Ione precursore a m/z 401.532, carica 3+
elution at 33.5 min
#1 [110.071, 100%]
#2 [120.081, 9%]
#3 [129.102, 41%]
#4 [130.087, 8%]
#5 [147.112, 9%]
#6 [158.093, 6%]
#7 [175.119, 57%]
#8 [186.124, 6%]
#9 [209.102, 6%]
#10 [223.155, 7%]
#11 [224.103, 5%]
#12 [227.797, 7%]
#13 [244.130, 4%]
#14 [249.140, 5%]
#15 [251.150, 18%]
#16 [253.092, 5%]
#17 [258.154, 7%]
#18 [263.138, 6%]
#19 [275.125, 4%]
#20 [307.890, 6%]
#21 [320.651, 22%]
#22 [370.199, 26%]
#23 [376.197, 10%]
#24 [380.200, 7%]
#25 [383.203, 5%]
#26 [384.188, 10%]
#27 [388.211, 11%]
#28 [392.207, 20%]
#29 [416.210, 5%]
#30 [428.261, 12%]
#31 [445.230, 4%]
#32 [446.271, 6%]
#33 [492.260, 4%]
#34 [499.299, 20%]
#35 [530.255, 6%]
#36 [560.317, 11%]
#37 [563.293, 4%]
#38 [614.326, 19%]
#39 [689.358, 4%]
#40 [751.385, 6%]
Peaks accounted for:
imm H	110.07
y1-NH3	158.09
y1	175.12
a2	223.16
b2	251.15
int HD	253.09
y2-CH4SO	258.15
b4++	263.14
int HH	275.13
b5++	320.65
b3-H2O	370.20
precursor-CH4SO+++	380.20
b3	388.21
y4-CH4SO	428.26
y4	492.26
y5-CH4SO	499.30
y5	563.29
y6-CH4SO	614.33
y7-CH4SO	751.39
Potential peptides:
1. HLHHDAGIM(+15.99)R - confident, 99%
Theoretical neutral mass: 1201.5775 Da
Backbone bonds with an ion: 6 of 9
Protein: Golgb1 protein (Golgb1, B2RWW2)
Protein's organism: Mus musculus
Observed mass: 1201.574 Da

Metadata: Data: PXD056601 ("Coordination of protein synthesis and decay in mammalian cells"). Biological source: Mus musculus. FASP digestion (TCEP reduction, iodoacetamide alkylation, trypsin/LysC), C18 StageTip desalting; nanoLC on 50 cm C18 column, 150 min gradient, Orbitrap Exploris 480, data-dependent HCD acquisition, label-free quantification. The proteins were cleaved with trypsin. Spectra were recorded on Orbitrap Exploris 480 using HCD fragmentation.